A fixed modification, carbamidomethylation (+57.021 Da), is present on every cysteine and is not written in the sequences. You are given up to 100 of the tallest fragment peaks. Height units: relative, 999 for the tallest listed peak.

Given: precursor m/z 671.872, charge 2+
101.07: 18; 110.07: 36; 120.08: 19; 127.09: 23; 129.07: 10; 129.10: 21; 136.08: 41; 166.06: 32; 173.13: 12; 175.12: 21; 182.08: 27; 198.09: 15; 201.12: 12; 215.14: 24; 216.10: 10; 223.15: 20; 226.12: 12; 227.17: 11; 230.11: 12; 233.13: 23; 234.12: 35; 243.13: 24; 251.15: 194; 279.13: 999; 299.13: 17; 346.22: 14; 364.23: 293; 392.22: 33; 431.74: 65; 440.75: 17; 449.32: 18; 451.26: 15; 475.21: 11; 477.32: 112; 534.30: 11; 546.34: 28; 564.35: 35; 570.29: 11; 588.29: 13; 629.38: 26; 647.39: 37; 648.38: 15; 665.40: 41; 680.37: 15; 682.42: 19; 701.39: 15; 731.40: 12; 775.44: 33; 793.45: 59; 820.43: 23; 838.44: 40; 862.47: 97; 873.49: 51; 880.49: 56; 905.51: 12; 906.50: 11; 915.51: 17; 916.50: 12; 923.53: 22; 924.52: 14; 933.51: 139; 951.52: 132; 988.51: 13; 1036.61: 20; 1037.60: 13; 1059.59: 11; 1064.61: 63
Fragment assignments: immonium Q = 101.07; immonium H = 110.07; immonium Y = 136.08; int(IS-CO) = 173.13; y1 = 182.08; int(QS-H2O) = 198.09; int(IS) = 201.12; int(QS) = 216.10; a2 = 223.15; int(LI) = 227.17; int(TQ) = 230.11; b2 = 251.15; y2 = 279.13; b3-H2O = 346.22; b3 = 364.23; b8-H2O²⁺ = 431.74; b8²⁺ = 440.75; a4 = 449.32; int(HLIS) = 451.26; b4 = 477.32; b5-H2O = 546.34; b5 = 564.35; b6-H2O = 647.39; b6 = 665.40; b7-H2O = 775.44; b7 = 793.45; b8-H2O = 862.47; b8 = 880.49; a9 = 923.53; b9-H2O = 933.51; b9 = 951.52; a10 = 1036.61; b10 = 1064.61
Top candidate: IHLISTQSAIPY [high, 99%]
Mods: none
Elemental formula: C62H99N15O18
Explained intensity: 80%
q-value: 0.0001
From protein: Fibrinogen gamma chain (FGG, P02679)
Position in protein: 259-270
Species: Homo sapiens
Observed mass: 1341.729 Da
Specificity: one end was not made by the enzyme
Residues whose order the peaks leave open: I1-H2

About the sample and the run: Sample: Homo sapiens. Saliva from people presenting with symptoms suggestive of tuberculosis was profiled by label-free shotgun proteomics to find candidate diagnostic protein biomarkers. Eleven confirmed TB cases were age-matched with eleven patients with other respiratory diseases, and pooled TB and non-TB samples were also run. Recorded for this sample: material: saliva. Peptides were produced with trypsin as the protease. Recorded with HCD fragmentation (instrument: Q Exactive).